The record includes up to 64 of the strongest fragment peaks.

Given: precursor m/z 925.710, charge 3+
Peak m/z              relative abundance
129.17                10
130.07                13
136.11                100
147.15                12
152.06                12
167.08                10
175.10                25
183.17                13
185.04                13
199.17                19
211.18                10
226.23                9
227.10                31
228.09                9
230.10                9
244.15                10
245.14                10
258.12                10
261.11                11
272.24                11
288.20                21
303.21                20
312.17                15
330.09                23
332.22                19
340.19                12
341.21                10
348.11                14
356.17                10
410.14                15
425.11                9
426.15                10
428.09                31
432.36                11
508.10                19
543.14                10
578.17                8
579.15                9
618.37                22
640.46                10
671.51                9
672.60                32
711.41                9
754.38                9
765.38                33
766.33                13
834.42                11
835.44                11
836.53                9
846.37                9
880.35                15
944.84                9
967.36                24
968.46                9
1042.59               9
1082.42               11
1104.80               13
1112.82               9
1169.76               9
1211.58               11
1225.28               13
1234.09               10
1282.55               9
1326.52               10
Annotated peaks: y1 +R = 175.10, y2 +Q = 303.21, y2^2+ = 152.06, y3 +E = 432.36, y5 +GE = 618.37, y6 +F = 765.38, y7 +D = 880.35, y8 +S = 967.36, y9 +D = 1082.42, y10 +E = 1211.58, y11 +D = 1326.52, y17^2+ = 1104.80, b2 +LP = 211.18, b3 +E = 340.19, b4^2+ +L = 227.10, y20-H3PO4^2+ = 1234.09, y21-H3PO4^2+ = 1282.55, a2 = 183.17, a3 = 312.17, y6 13C = 766.33, y8 13C = 968.46
ID: LPELNWRS(ph)DEEDEDSDFGEEQR [almost certain, 99%]
Chemical formula: C112H164N31O50P
Monoisotopic mass: 2774.0981 Da
Share of listed intensity explained: 35%
Protein: Glycerol-3-phosphate acyltransferase 1, mitochondrial (Gpam, Q61586)
Species: Mus musculus
Order not fixed by the main ion series: L1-P2, W6-E11, G18-E19

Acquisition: Taxon: Mus musculus. Note that the instrument was Orbitrap Fusion Lumos. Fragment masses are of low resolution, good to about 0.5 m/z.